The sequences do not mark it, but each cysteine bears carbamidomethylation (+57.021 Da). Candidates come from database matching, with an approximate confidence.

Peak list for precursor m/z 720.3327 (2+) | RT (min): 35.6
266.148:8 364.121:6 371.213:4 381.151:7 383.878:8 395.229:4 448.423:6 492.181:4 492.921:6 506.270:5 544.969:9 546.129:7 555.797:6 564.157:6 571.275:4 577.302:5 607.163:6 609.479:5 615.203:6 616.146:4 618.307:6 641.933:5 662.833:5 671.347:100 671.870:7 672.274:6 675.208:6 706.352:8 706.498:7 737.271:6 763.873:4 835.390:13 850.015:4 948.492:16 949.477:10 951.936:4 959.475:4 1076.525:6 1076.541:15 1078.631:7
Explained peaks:
prec-98(2+) 671.35
y_8 948.49
y_9 1076.54
y_7 835.39
b_3-98 266.15
y_6 706.35
b_3 364.12
y_4 506.27
y_5 577.30
b_4 492.18
ID: S(ph)PVQLEEAPFSR (confident, 99%)
Mods: phosphorylation on S1; Elemental formula: C60H95N16O23P; Theoretical neutral mass: 1438.6494 Da; Explained intensity: 50%; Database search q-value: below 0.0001; Measured neutral mass: 1438.651 Da

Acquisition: The origin of the sample is Homo sapiens. Sample conditions: strain: HEK293T; material: cell lysate; extract: TiO2 phosphopeptide enrichment. The proteins were cleaved with trypsin.